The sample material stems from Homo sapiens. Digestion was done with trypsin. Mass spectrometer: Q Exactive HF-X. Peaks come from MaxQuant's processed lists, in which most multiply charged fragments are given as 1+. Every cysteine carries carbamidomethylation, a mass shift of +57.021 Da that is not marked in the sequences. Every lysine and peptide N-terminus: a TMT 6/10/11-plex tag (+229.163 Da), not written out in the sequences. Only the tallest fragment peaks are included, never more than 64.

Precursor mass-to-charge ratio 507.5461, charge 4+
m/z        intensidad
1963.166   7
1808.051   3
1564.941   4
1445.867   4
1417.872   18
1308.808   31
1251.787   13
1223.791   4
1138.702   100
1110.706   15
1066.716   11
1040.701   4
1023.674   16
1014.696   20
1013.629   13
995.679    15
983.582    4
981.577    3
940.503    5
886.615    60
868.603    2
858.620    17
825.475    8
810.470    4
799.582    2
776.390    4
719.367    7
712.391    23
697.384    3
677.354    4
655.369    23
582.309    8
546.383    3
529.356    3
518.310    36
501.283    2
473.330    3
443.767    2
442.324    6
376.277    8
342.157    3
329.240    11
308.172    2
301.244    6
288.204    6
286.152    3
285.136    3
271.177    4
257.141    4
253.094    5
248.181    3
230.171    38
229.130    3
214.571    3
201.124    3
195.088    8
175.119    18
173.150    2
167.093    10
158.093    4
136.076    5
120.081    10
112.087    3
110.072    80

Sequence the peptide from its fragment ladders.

For precursor m/z 507.5461 and charge 4+: neutral mass 2026.155 Da.

y fragments, read from the C-terminus, starting with one water and one proton (19.018):
y1 175.119: +156.101 = R
y2 288.204: +113.085 = L/I
y4 582.309: +294.105 = a gap consistent with F + M(+15.99), or M + Y
y5 719.367: +137.058 = H
y6 776.390: +57.023 = G
From: last y ion; to: whole peptide (MH+); difference: 1250.77 = a stretch of undetermined residues

We read the b series from the N-terminus, starting from a proton (1.007):
b1 329.240: +328.233 = V with the terminal +229.16
b2 442.324: +113.084 = L/I
b3 529.356: +87.032 = S
b4 886.615: +357.259 = K(+229.16)
b5 1023.674: +137.059 = H
b6 1138.702: +115.028 = D
b7 1251.787: +113.085 = L/I
b8 1308.808: +57.021 = G
b9 1445.867: +137.059 = H

Sequence with mass gaps: VLSKHDLGH{294.105}LR. I and L are not distinguished.

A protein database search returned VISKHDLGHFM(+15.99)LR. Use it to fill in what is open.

The gap of 294.105 is FM(+15.99), calculated 294.104.
Its calculated mass is 2026.155 Da, and the precursor gives 2026.155.

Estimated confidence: 99%
Peaks accounted for: 175.12 -> y1; 288.20 -> y2; 582.31 -> y4; 719.37 -> y5; 776.39 -> y6; 329.24 -> b1; 442.32 -> b2; 529.36 -> b3; 886.62 -> b4; 1023.67 -> b5; 1138.70 -> b6; 1251.79 -> b7; 1308.81 -> b8; 1445.87 -> b9; 158.09 -> y1-NH3; 271.18 -> y2-NH3; 518.31 -> y4-CH4SO; 655.37 -> y5-CH4SO; 712.39 -> y6-CH4SO; 825.48 -> y7-CH4SO; 940.50 -> y8-CH4SO; 868.60 -> b4-H2O; 301.24 -> a1; 858.62 -> a4; 995.68 -> a5; 1110.71 -> a6; 1223.79 -> a7; 1417.87 -> a9; 167.09 -> GH-CO internal; 195.09 -> GH internal; 201.12 -> IS internal; 253.09 -> HD internal; 257.14 -> HF-CO internal; 285.14 -> HF internal; 308.17 -> LGH internal; 342.16 -> GHF internal; 697.38 -> SKHD internal; 110.07 -> imm. H; 112.09 -> imm. R-NH3; 120.08 -> imm. F; 230.17 -> cleaved tag